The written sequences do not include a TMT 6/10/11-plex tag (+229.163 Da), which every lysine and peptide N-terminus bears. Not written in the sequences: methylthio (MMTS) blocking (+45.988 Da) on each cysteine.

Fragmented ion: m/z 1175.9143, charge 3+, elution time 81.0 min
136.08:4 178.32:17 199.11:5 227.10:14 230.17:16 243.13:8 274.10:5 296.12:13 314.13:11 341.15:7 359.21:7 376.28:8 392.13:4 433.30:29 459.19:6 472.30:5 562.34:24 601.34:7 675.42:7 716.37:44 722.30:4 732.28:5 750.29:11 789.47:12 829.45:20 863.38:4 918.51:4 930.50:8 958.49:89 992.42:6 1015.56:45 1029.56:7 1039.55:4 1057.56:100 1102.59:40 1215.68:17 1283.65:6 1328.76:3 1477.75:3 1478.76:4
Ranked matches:
  ELQ(+0.98)DIEVPESYSGELECIISPENIEGK, probability 99%
Mods: deamidation on Q3
Chemical formula: C147[13C]8H247N31[15N]2O55S2
Monoisotopic mass: 3524.7196 Da
Backbone bonds with an ion: 19 of 26
Protein: Titin (Ttn, A2ASS6)
Position in protein: 2278-2304
Protein's organism: Mus musculus
Neutral mass: 3524.721 Da
Explained peaks:
136.08 → imm. Y
199.11 → internal PE-CO
227.10 → internal PE
230.17 → intact tag
243.13 → internal LQ(+0.98)
274.10 → internal SGE
296.12 → internal PES-H2O
314.13 → internal PES
341.15 → internal PEN
359.21 → b1
376.28 → y1
392.13 → internal LEC
433.30 → y2
472.30 → b2
562.34 → y3
601.34 → b3
675.42 → y4
716.37 → b4
789.47 → y5
829.45 → b5
918.51 → y6
930.50 → a6
958.49 → b6
1015.56 → y7
1029.56 → a7
1039.55 → b7-H2O
1057.56 → b7
1102.59 → y8
1215.68 → y9
1283.65 → b9
1328.76 → y10
1477.75 → y11
1478.76 → y11 13C

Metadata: Source species: Mus musculus. Sample details: strain: C57BL/6J; material: quadriceps muscle; extract: TiO2 phosphopeptide enrichment (acetyl-lysine flow-through); sex: female; mixed groups: young, aged, aged + Corylin, pooled reference. Digest: trypsin. Mass spectrometer: Orbitrap Fusion Lumos.